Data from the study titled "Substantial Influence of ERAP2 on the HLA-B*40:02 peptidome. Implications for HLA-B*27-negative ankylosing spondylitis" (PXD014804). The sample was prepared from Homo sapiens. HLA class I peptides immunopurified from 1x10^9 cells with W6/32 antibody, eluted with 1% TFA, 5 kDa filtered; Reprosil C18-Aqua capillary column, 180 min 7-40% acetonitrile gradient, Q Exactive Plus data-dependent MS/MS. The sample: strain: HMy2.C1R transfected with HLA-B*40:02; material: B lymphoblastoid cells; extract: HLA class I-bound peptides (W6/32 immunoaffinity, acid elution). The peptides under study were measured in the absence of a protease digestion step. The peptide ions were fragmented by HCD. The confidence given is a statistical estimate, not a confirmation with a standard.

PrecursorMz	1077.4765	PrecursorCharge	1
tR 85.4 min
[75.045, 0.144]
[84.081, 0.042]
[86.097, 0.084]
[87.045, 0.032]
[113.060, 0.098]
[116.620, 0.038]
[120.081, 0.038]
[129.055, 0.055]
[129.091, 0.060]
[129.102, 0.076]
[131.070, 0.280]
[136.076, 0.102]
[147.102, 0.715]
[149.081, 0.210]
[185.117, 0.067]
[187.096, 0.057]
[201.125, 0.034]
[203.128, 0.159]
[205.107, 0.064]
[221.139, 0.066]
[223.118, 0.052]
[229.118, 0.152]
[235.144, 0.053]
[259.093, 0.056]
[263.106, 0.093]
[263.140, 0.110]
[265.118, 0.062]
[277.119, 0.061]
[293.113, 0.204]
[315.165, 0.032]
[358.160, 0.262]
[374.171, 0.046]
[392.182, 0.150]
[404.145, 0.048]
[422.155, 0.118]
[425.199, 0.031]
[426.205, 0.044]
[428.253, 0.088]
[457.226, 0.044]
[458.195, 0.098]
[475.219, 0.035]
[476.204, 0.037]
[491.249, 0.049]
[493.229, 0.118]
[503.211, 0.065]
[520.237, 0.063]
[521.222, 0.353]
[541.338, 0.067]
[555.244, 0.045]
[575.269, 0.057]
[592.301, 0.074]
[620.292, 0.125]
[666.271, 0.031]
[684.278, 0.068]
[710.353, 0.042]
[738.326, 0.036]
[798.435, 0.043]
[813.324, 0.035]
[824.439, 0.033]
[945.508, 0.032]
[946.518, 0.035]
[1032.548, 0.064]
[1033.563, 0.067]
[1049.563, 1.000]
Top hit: VEEYVYEF (confidence 0.98)
PTMs: none; Molecular formula: C52H68N8O17; Error: -0.9 ppm; Matched intensity: 22%; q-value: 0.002; Measured neutral mass: 1076.469 Da; Stretches of unproven order: V1-E2, Y6-F8
Fragment annotation:
120.081: immonium F
136.076: immonium Y
201.125: a(2)
229.118: b(2)
277.119: y(2)-H2O
358.160: b(3)
458.195: y(3)
493.229: a(4)
503.211: b(4)-H2O
521.222: b(4)
592.301: a(5)
620.292: b(5)
Probable second peptide in the scan: GEKIIQEFL, 1+, precursor 1076.60. Ions: b(3) 315.165, b(4) 428.253, b(5) 541.338, b(7) 798.435, b(8) 945.508